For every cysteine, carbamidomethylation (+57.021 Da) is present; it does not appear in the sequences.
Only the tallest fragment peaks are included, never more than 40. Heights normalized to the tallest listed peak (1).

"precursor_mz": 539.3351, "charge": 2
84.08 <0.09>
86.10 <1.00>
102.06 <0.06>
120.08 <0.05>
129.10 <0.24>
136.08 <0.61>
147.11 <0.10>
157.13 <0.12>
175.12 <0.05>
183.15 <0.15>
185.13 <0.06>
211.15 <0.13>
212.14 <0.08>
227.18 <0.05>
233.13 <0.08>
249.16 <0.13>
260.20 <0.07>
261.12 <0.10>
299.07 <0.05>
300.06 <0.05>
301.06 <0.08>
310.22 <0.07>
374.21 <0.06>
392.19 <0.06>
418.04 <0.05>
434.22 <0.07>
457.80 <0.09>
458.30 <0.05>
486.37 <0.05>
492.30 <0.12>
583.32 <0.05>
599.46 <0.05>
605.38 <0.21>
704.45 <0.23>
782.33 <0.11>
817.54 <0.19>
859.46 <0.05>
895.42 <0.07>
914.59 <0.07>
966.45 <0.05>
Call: YPLVLGFLR
Match probability: 99%
Modified residues: none | Elemental formula: C54H84N12O11 | Mass error: +16.1 ppm | Backbone bonds with an ion: 6 of 8 | Neutral mass: 1076.656 Da | Cleavage: one end was not made by the enzyme | Stretches of unproven order: G6-L8
What each peak is: 175.12 [y1], 492.30 [y4], 605.38 [y5], 704.45 [y6], 817.54 [y7], 914.59 [y8], 457.80 [y8²⁺], 261.12 [b2], 374.21 [b3], 233.13 [a2], 183.15 [int. PL-CO], 211.15 [int. PL], 310.22 [int. PLV], 86.10 [imm L/I], 120.08 [imm F], 136.08 [imm Y]

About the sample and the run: Material from Homo sapiens was analysed. Protease used: trypsin. Note that the data were acquired on Q Exactive with HCD fragmentation.